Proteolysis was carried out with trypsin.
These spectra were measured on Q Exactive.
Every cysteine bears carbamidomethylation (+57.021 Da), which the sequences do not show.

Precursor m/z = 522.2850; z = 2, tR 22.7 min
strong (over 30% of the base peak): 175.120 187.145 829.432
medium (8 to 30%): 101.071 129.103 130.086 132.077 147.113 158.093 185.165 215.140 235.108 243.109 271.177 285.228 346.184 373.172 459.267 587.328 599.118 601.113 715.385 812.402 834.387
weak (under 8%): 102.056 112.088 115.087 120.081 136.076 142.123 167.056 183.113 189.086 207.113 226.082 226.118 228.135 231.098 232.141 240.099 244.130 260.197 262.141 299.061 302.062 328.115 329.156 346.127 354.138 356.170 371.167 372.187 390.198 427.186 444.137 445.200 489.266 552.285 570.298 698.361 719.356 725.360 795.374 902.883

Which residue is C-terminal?
Arginine, written R.

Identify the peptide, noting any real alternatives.
TLNQQLNGR
Probability: 99%

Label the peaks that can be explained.
  101.07 imm Q
  112.09 imm R-NH3
  158.09 y1-NH3
  175.12 y1
  187.15 a2
  215.14 b2
  228.14 LN internal
  232.14 y2
  243.11 NQ internal
  329.16 y3-NH3
  346.18 y3
  371.17 NQQ internal
  459.27 y4
  570.30 y5-NH3
  587.33 y5
  698.36 y6-NH3
  715.39 y6
  812.40 y7-NH3
  829.43 y7

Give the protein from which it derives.
Alanine--tRNA ligase (HMPREF9195_02221, A0AA87TFK0, Treponema medium), residues 366 to 374.

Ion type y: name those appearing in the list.
y1, y2, y3, y4, y5, y6 and y7.

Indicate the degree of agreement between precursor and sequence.
The calculated m/z is 522.2833, so the error is +3.3 ppm.

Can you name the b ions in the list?
b2.